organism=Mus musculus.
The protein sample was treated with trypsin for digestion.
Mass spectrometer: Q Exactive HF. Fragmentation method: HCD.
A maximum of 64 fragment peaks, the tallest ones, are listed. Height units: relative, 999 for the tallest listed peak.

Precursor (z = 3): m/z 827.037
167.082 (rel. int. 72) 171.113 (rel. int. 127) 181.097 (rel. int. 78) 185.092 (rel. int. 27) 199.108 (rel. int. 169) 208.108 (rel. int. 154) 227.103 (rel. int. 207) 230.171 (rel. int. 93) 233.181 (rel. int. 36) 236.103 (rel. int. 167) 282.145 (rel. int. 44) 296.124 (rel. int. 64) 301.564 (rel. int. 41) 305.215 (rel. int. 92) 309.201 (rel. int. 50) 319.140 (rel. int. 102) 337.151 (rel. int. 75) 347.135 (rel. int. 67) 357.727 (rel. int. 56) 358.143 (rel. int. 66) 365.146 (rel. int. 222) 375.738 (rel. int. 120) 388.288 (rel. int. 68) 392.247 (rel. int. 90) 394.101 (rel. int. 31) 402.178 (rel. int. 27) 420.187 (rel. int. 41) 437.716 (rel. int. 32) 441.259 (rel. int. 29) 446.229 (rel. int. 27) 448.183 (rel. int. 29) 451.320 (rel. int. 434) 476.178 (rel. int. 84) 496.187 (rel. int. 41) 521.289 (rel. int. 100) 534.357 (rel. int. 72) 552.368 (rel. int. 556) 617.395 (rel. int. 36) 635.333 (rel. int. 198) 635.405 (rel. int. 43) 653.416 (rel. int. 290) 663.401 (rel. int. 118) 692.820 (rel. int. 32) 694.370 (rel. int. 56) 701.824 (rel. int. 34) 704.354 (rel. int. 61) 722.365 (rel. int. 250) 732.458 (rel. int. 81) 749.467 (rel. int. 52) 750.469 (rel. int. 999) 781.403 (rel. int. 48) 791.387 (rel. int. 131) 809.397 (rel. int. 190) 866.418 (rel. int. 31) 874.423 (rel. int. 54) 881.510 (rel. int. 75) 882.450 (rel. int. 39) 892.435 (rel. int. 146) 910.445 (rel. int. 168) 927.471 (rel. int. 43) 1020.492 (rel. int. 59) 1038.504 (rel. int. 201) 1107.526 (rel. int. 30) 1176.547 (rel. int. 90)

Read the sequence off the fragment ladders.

The precursor, m/z 827.037 with charge state 3+, has neutral mass 2478.089 Da.

y series (read from the C-terminus; start 19.018, water plus a proton):
y1 451.320: +432.302 = K(+304.21)
y2 552.368: +101.048 = T
y3 653.416: +101.048 = T
y4 750.469: +97.053 = P
y5 881.510: +131.041 = M
From the final y ion to the whole peptide (MH+): 1597.59 = an open gap

Stepping through the b ions from the N-terminus, beginning from a proton (1.007):
b1 392.247: +391.240 = S with the terminal +304.21
b2 521.289: +129.042 = E
b3 635.333: +114.044 = N
b4 722.365: +87.032 = S
b5 809.397: +87.032 = S
b6 910.445: +101.048 = T
b7 1038.504: +128.059 = Q

b 1038.504 plus y 881.510 differs from the neutral mass plus two protons by 560.09 = an open gap

Combined: [TMTpro]-SENSSTQ[gap 560.09]MPTTK[TMTpro]. These steps give only the mass of each gap.

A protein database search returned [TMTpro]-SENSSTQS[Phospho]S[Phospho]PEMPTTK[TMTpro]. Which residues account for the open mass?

560.09 Da is S[Phospho]S[Phospho]PE, whose residues add up to 560.092.
The whole peptide comes to 2478.088 Da, against 2478.089 measured.

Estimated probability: 99%
Annotated peaks:
mz,ion
171.113,internal PT-CO
181.097,internal PT-H2O
199.108,internal PT
227.103,internal PE
305.215,cleaved tag
358.143,internal PEM
375.738,y4 2+
392.247,b1
394.101,internal S[Phospho]PE
441.259,y5 2+
451.320,y1
521.289,b2
534.357,y2-H2O
552.368,y2
635.333,b3
635.405,y3-H2O
653.416,y3
694.370,a4
704.354,b4-H2O
722.365,b4
732.458,y4-H2O
750.469,y4
781.403,a5
791.387,b5-H2O
809.397,b5
881.510,y5
882.450,a6
892.435,b6-H2O
910.445,b6
1020.492,b7-H2O
1038.504,b7
1107.526,b8-H3PO4